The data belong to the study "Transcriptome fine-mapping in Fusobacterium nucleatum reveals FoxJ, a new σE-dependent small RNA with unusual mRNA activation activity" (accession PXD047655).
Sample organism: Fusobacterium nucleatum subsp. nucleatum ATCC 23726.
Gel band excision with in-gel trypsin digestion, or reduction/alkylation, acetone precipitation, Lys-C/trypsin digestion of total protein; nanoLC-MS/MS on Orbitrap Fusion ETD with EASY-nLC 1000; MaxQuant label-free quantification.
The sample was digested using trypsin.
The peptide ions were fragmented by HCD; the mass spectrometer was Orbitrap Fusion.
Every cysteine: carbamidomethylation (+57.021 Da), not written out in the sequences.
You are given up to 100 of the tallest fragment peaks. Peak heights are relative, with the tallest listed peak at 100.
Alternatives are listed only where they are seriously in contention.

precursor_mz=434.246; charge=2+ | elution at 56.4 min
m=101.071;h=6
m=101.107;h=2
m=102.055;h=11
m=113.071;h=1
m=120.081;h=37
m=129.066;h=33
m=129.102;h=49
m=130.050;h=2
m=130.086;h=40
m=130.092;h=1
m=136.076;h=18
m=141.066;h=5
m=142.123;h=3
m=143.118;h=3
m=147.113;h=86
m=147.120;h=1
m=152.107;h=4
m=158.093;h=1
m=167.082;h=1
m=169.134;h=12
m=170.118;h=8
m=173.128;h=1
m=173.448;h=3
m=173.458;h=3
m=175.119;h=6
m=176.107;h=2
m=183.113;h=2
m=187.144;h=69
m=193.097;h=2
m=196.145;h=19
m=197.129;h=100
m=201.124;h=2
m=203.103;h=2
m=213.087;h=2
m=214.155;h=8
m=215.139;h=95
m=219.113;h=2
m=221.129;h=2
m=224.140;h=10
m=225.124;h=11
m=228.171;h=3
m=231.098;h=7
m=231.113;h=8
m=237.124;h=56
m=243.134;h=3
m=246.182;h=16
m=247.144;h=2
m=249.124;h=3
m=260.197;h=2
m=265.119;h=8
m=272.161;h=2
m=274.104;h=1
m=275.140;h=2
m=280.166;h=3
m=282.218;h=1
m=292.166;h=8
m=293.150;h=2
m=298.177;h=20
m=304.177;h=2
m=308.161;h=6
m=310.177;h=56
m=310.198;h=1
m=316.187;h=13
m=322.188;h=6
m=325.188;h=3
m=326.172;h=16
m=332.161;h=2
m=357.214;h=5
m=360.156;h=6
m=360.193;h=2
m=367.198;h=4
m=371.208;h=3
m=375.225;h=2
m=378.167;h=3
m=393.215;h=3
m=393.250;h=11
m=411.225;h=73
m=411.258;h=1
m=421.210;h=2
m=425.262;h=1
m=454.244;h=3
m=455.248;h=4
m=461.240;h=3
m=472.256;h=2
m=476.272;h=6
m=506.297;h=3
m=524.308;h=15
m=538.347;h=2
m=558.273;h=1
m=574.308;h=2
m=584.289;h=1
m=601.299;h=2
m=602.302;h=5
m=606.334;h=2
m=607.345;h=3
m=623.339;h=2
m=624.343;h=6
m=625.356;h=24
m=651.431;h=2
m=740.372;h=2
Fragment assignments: y1 +K (147.113) | y2 +Y (310.177) | y3 +T (411.225) | y4 +I (524.308) | y5 +T (625.356) | b2 +EI (243.134) | y1-H2O (129.102) | y1-NH3 (130.086) | y2-H2O (292.166) | y2-NH3 (293.150) | y3-H2O (393.215) | y4-H2O (506.297) | y5-H2O (607.345) | y5-H2O(2+) (304.177) | b2-H2O (225.124) | b3-H2O (326.172) | a1 (102.055) | a2 (215.139) | a3 (316.187) | int TY-CO (237.124) | int TY (265.119) | immonium K (101.107) | immonium Y (136.076)
Top hit: EITITYK - confident
Modified residues: none
Elemental formula: C40H66N8O13
Theoretical neutral mass: 866.4749 Da
Explained intensity: 53%
Bond coverage: 5 of 6
Source protein: MORN repeat protein (HMPREF0397_1393, D5RDV8)
Residues the ladder does not order: E1-I2